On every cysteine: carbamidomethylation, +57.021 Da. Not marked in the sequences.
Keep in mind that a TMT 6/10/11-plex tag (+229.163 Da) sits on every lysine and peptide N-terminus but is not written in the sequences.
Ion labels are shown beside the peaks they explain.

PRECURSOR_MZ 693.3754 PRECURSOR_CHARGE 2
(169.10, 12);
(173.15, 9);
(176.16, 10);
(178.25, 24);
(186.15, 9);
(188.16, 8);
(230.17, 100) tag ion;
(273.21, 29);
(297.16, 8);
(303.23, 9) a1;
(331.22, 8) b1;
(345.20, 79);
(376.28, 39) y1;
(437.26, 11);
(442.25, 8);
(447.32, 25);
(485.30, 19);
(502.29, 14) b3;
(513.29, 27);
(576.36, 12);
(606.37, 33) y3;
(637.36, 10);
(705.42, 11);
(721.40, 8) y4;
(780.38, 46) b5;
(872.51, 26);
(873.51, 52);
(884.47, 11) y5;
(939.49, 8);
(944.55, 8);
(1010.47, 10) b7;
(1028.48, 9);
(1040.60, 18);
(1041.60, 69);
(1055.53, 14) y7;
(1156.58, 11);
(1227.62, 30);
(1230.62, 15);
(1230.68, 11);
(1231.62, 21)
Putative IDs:
#1 TGNYDTEK, probability 99%
Modified residues: only the fixed ones
Elemental formula: C54[13C]8H98N12[15N]2O21
Precursor error: +8.8 ppm
Bond coverage: 5 of 7
Protein match: LL-diaminopimelate aminotransferase (dapL, Q18T09)
Position in protein: 145-152
Species: Desulfitobacterium hafniense
Measured neutral mass: 1384.736 Da
Probably mixed in: DPAPAQEAK (2+, m/z 692.90): b2 442.25, y2 447.32, b3 513.29, y3 576.36, y6 872.51, y8 1040.60

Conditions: Species: Desulfitobacterium hafniense DCB-2. The sample: strain: DCB-2; material: cells; extract: OFF-Gel peptide fraction; fraction: 02. Cleavage enzyme: trypsin. Fragmentation was carried out by HCD, with Orbitrap Fusion Lumos as the instrument.